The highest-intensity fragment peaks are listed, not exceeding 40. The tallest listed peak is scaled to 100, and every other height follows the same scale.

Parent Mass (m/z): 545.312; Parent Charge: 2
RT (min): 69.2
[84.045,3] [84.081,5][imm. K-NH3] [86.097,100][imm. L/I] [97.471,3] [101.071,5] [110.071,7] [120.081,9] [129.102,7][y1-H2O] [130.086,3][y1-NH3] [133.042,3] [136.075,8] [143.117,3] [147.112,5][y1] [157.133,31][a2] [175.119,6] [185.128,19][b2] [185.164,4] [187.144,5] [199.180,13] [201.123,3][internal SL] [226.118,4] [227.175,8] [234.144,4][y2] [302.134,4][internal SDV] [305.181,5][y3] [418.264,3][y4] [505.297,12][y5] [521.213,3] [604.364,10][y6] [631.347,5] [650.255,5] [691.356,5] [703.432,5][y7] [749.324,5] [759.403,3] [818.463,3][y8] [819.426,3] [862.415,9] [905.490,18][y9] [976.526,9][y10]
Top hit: IASDVVSLASK, probability 99%
Molecular formula: C47H84N12O17
Theoretical neutral mass: 1088.6077 Da
Bond coverage: 10 of 10
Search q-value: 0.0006
Organism: Mus musculus
Measured neutral mass: 1088.609 Da
Specificity: one end was not made by the enzyme

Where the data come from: This sample is of Mus musculus origin. Sample conditions: genotype: wild type. Proteins were digested with trypsin. Note that the data were acquired on Q Exactive Plus with HCD fragmentation.